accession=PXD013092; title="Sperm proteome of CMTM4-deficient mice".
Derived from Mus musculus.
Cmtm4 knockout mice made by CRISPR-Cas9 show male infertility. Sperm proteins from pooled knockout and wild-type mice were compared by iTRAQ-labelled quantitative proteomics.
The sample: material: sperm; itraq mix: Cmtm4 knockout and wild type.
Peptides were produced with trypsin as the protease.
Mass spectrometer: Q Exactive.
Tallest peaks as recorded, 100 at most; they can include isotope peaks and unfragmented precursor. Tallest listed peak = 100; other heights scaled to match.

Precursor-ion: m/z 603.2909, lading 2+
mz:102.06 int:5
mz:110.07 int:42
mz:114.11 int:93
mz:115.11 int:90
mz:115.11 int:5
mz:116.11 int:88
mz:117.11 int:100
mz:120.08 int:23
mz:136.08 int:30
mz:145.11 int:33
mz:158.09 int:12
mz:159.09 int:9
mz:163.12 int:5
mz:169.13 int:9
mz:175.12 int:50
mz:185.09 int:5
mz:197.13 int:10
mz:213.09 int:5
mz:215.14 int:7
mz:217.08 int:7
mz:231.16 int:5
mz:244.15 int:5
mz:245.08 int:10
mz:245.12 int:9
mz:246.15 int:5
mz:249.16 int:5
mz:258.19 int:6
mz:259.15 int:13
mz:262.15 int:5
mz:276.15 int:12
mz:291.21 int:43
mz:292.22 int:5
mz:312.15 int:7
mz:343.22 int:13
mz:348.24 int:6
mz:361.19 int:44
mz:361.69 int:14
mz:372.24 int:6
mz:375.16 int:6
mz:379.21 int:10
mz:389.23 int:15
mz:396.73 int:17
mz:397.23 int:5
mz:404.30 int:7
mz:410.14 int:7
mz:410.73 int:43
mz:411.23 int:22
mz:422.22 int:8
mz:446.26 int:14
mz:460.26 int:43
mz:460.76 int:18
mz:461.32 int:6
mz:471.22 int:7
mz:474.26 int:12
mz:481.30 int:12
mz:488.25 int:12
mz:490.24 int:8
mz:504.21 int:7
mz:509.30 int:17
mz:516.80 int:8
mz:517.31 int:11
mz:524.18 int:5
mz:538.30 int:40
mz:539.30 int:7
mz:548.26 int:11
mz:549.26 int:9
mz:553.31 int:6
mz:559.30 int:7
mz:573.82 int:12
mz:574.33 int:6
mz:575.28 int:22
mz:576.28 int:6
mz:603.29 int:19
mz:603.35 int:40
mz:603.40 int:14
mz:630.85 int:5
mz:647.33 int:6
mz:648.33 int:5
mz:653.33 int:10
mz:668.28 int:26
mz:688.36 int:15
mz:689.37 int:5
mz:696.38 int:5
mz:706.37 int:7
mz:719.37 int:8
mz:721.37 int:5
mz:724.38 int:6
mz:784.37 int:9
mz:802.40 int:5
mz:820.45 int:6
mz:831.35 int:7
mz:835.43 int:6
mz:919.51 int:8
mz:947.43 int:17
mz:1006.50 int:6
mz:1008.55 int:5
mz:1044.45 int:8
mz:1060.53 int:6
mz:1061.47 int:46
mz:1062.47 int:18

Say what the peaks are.
y1 +R = 175.12, y2 +S = 262.15, y4 +YL = 538.30, y5 +D = 653.33, y6 +M = 784.37, y7 +Y = 947.43, b1 +(+144.10)-N = 259.15, b2 +Y = 422.22, b4 +MD = 668.28, b5 +Y = 831.35, y1-NH3 = 158.09, y2-NH3 = 245.12, a1 = 231.16, precursor^2 = 603.29, internal YMD = 410.14, imm. Y = 136.08, whole tag = 145.11, tag reporter = 114.11, tag reporter = 115.11, tag reporter = 115.11, tag reporter = 116.11, tag reporter = 117.11, y4+i = 539.30

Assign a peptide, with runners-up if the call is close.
{"(+144.10)-NYMDYLSR": "high"}